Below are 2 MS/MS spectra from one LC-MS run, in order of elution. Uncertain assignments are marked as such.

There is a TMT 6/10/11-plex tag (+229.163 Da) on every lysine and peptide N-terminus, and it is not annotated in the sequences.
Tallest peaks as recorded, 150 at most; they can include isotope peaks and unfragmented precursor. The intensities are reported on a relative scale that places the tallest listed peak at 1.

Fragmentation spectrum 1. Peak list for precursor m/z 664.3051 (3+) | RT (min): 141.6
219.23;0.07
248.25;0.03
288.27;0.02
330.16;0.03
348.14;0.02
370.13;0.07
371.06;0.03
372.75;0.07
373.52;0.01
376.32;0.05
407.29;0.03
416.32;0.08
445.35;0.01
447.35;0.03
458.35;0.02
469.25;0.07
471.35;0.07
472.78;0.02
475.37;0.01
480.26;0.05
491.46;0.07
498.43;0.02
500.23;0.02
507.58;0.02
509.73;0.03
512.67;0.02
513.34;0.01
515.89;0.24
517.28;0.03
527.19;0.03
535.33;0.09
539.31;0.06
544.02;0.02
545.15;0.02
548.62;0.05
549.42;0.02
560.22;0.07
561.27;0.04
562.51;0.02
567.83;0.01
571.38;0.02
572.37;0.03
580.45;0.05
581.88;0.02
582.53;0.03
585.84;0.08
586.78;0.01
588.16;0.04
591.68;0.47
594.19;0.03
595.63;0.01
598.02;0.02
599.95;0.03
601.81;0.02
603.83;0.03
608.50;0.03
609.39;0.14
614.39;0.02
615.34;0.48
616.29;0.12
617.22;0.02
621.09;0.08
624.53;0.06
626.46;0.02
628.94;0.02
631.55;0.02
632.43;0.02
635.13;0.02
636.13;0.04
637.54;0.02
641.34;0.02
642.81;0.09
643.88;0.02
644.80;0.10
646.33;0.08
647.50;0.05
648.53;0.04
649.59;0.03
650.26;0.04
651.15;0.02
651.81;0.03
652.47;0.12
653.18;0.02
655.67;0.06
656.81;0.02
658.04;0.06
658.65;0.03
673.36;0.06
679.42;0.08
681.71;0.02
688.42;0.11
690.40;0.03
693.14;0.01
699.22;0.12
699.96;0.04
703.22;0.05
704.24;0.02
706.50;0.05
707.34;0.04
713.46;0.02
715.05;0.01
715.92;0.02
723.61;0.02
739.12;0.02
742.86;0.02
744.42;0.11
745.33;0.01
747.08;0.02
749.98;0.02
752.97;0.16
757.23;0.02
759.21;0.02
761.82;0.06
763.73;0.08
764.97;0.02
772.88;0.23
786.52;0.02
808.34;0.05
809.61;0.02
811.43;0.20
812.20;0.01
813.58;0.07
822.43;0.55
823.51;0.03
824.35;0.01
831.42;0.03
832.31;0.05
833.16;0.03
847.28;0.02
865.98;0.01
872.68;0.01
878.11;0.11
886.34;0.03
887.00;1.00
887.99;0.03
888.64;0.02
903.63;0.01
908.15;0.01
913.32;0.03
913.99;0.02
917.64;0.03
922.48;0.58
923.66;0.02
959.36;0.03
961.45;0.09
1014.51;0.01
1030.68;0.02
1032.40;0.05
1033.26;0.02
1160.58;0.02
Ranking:
#1 SQDLASQAEESFVEAE with a sodium ion in place of a proton (+21.982 Da) (unlocalised)	tentative
Identified fragments:
y2	219.23
y3	370.13
y4	469.25
y6	703.22
y7	832.31
y8	961.45
y9	1032.40
b3	560.22
b4	673.36
b5	744.42
b6	831.42
b8	1030.68
b8++	515.89
b10++	644.80
b11++	688.42
b13++	811.43
b14++	887.00
b15++	922.48
b11-H2O++	679.42
b12-H2O++	752.97
b14-H2O++	878.11
b3 isotope	561.27
y6 isotope	704.24
b5 isotope	745.33
y7 isotope	833.16
y9 isotope	1033.26

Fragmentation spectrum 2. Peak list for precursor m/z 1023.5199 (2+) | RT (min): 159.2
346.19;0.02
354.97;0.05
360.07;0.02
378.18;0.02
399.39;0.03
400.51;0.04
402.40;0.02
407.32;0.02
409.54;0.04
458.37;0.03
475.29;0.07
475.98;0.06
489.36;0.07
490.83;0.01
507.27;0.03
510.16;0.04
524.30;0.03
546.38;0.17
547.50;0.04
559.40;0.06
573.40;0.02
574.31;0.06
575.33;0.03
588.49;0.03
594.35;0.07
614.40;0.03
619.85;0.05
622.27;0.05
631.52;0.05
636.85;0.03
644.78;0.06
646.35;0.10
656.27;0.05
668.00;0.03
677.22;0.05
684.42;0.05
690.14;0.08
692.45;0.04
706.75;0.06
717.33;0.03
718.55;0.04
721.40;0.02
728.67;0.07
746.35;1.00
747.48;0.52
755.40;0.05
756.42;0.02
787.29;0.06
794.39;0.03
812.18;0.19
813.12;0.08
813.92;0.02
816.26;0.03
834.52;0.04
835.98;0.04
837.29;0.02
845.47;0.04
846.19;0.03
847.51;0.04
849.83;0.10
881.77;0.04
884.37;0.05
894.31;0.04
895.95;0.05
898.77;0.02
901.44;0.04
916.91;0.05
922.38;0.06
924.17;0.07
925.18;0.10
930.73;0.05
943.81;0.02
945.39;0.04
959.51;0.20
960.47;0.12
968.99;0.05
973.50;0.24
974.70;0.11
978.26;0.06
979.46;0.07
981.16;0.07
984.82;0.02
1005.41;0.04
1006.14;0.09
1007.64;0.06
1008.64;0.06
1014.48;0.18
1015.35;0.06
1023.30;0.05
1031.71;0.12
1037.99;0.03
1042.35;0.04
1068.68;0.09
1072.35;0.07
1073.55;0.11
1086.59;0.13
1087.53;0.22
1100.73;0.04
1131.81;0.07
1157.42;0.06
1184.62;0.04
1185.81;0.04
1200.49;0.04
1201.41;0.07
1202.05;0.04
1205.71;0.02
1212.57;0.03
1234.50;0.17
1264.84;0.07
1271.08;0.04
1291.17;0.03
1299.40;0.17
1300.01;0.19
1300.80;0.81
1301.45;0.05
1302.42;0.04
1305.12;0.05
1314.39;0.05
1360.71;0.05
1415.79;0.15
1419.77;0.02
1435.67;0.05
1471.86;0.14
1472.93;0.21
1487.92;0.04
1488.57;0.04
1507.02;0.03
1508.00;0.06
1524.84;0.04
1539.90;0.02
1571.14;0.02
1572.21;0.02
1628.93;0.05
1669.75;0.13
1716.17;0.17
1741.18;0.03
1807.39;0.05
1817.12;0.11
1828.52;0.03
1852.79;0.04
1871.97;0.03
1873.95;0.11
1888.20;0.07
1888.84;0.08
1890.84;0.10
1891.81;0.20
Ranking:
#1 TSGVGDVQLFGSQYAMR via the M+1 peak	tentative
#2 TSGVGDVQ[Deamidated]LFGSQYAMR	tentative
Identified fragments (top candidate):
y6	755.40
y7	812.18
y8	959.51
y10	1200.49
y11	1299.40
y13	1471.86
b3	475.29
b4	574.31
b6	746.35
b7	845.47
b8	973.50
b9	1086.59
y7-H2O	794.39
b9-H2O	1068.68
b12-NH3	1360.71
a4	546.38
b4 isotope	575.33
b6 isotope	747.48
y6 isotope	756.42
y7 isotope	813.12
y8 isotope	960.47
b8 isotope	974.70

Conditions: Proteolytic enzyme: trypsin. The instrument was Orbitrap Fusion Lumos, and the fragmentation method was CID. Fragments were measured at unit resolution, so match them within 0.5 m/z.